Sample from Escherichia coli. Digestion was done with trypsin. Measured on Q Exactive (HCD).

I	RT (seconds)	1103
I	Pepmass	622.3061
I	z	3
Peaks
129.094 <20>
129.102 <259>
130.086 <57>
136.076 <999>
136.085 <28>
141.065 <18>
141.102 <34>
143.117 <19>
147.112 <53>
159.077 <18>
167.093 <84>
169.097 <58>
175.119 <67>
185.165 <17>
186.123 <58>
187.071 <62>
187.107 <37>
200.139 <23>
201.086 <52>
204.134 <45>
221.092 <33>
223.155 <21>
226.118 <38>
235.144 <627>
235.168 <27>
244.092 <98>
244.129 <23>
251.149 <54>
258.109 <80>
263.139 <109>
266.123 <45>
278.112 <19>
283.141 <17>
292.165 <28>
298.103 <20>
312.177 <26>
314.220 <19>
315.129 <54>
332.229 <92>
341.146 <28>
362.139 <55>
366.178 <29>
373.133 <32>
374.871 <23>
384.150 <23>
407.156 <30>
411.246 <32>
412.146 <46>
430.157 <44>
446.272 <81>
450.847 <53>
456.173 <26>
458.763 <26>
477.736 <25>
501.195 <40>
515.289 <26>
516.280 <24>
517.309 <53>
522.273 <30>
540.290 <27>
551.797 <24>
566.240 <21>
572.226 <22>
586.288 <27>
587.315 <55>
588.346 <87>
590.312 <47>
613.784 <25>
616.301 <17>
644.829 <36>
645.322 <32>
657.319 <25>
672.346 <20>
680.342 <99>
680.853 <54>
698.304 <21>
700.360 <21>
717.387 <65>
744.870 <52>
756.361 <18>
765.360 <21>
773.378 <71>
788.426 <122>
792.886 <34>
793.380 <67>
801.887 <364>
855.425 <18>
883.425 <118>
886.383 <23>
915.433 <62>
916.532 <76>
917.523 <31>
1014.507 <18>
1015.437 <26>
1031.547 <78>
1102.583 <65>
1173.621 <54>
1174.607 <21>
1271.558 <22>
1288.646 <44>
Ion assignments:
147.11,y1
332.23,y2
446.27,y3
517.31,y4
588.35,y5
717.39,y6
788.43,y7
458.76,y8(2+)
1031.55,y9
516.28,y9(2+)
1102.58,y10
551.80,y10(2+)
1173.62,y11
587.32,y11(2+)
1288.65,y12
644.83,y12(2+)
680.34,y13(2+)
744.87,y14(2+)
773.38,y15(2+)
801.89,y16(2+)
883.43,y17(2+)
263.14,b2
129.10,y1-H2O
130.09,y1-NH3
314.22,y2-H2O
700.36,y6-NH3
792.89,y16-H2O(2+)
793.38,y16-NH3(2+)
235.14,a2
292.17,a3
616.30,parent-H2O(3+)
159.08,int(GE-CO)
187.07,int(GE)
200.14,int(KA)
201.09,int(EA)
221.09,int(YG)
244.09,int(GGE)
244.13,int(DK)
258.11,int(GEA)
278.11,int(YGG)
315.13,int(GGEA)
373.13,int(GEAD)
407.16,int(YGGE)
136.08,immonium Y
Suggested sequence: VYGGEADAADKAEAANK[Carbamidomethyl]K - moderate